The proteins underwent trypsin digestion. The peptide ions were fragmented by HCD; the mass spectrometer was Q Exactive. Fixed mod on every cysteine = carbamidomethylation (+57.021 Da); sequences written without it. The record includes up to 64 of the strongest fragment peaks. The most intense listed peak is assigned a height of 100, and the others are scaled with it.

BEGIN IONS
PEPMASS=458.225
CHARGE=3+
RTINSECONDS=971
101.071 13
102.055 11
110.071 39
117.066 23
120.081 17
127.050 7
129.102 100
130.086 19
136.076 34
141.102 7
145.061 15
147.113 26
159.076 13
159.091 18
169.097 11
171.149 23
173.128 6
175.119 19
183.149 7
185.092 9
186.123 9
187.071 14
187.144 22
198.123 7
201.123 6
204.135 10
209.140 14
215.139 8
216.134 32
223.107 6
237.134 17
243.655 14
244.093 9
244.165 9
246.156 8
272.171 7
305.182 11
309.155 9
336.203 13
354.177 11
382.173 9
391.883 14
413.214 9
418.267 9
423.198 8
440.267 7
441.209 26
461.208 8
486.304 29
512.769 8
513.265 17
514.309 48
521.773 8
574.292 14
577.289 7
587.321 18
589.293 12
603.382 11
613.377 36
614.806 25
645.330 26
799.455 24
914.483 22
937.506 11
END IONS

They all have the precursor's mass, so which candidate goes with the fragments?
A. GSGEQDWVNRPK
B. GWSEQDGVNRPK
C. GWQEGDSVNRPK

A fits best. The counts of b and y ions that match are 9 for A, 5 for B and 4 for C.

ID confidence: 99%
Peak identities:
* 101.071 = Imm-Q
* 102.055 = Imm-E
* 117.066 = a(2)
* 127.050 = b(2)-18
* 129.102 = y(1)-18
* 130.086 = y(1)-17
* 145.061 = b(2)
* 147.113 = y(1)
* 159.091 = Imm-W
* 244.165 = y(2)
* 512.769 = y(8)-18^2+
* 513.265 = y(8)-17^2+
* 514.309 = y(4)
* 521.773 = y(8)^2+
* 577.289 = y(9)-18^2+
* 613.377 = y(5)
* 614.806 = y(10)^2+
* 799.455 = y(6)
* 914.483 = y(7)